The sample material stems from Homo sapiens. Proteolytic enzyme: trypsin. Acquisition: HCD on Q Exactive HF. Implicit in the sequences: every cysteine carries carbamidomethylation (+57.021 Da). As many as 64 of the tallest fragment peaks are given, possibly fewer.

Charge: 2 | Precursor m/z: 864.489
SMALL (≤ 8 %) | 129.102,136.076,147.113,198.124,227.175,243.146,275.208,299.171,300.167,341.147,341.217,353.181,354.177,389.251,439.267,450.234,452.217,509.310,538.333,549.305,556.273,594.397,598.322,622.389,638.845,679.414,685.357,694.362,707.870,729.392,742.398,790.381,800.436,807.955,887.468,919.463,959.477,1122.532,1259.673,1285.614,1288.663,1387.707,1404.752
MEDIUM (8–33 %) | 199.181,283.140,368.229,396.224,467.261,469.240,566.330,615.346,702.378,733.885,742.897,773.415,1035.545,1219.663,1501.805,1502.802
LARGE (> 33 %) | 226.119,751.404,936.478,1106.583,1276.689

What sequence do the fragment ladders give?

Precursor at m/z 864.489 and 2+, hence neutral mass 1726.963 Da.

Here is the y series, read from the C-terminus and starting from water plus a proton (19.018):
y1 147.113: +128.095 = K
y2 275.208: +128.095 = K
y3 389.251: +114.043 = N
y5 615.346: +226.095 = possibly E + P (order not shown)
y6 702.378: +87.032 = S
y7 773.415: +71.037 = A
y8 936.478: +163.063 = Y
y9 1035.545: +99.067 = V
y10 1106.583: +71.038 = A
y11 1219.663: +113.080 = L/I
y12 1276.689: +57.026 = G
y13 1404.752: +128.063 = Q
y14 1501.805: +97.053 = P
Difference between MH+ and the last y ion: 226.17 = possibly L/I + L/I

b series | from N-terminus | start H+ (1.007):
b2 227.175: +226.168 = possibly L/I + L/I
b ion 509.310: +282.135 = a gap of unknown composition
b ion 622.389: +113.079 = L/I

What the steps support is [226.168 Da]PQGLAVYAS[226.095 Da]NKK; they leave the rest open. Any L could be I.

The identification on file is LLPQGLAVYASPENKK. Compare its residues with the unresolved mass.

- LL: calculated 226.168, observed 226.168
- PE: calculated 226.095, observed 226.095
Peptide mass: 1726.962 Da (calculated).

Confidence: almost certain
Interpreted peaks: 129.10 is y(1)-H2O; 136.08 is immonium Y; 147.11 is y(1); 198.12 is internal-PQ-CO; 199.18 is a(2); 226.12 is internal-PQ; 227.18 is b(2); 243.15 is internal-NK; 275.21 is y(2); 283.14 is internal-PQG; 299.17 is internal-QGL; 341.15 is internal-PEN; 341.22 is internal-GLAV; 389.25 is y(3); 396.22 is internal-LPQG; 467.26 is internal-PQGLA; 469.24 is internal-PENK; 509.31 is b(5); 566.33 is internal-PQGLAV; 594.40 is a(6); 598.32 is y(5)-NH3; 615.35 is y(5); 622.39 is b(6); 638.85 is y(12)^2; 685.36 is y(6)-NH3; 694.36 is y(13)-NH3^2; 702.38 is y(6); 742.40 is y(14)-H2O^2; 742.90 is y(14)-NH3^2; 751.40 is y(14)^2; 773.42 is y(7); 936.48 is y(8); 1035.55 is y(9); 1106.58 is y(10); 1219.66 is y(11); 1259.67 is y(12)-NH3; 1276.69 is y(12); 1404.75 is y(13); 1501.81 is y(14); 1502.80 is y(14) 13C